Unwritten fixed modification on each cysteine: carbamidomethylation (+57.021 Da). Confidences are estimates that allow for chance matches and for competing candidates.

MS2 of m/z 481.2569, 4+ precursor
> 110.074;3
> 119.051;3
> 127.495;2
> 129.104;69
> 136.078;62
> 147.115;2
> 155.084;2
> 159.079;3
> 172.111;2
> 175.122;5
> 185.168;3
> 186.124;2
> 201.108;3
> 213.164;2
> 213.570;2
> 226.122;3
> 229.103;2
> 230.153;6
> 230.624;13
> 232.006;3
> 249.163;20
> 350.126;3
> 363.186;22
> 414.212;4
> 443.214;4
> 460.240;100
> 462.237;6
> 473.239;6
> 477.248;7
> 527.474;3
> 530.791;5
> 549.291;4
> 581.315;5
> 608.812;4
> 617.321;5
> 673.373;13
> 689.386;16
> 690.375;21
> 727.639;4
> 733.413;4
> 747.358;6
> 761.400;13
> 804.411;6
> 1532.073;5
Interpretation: YLREQATGAKDTKPMGR - 0.99
Precursor mass error: +7.5 ppm
Species: Homo sapiens
Measured neutral mass: 1920.998 Da
Order taken from the database: Y1-L2, R3-Q5, G8-K10, T12-K13, M15-G16
Peak labels: {"136.08": "immonium Y", "159.08": "internal TG", "175.12": "y1", "201.11": "internal PM-CO", "229.10": "internal PM", "230.15": "internal TK", "230.62": "y4++", "249.16": "a2", "363.19": "y3", "414.21": "internal REQ", "443.21": "y4-NH3", "460.24": "y4", "530.79": "y10++", "549.29": "y15+++", "581.32": "y11++", "608.81": "b11-NH3++", "617.32": "b11++", "689.39": "y6", "690.38": "b5", "733.41": "a6", "761.40": "b6", "804.41": "y7"}

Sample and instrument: The sample was prepared from Homo sapiens. The digest was prepared with trypsin. Fragmentation used: HCD.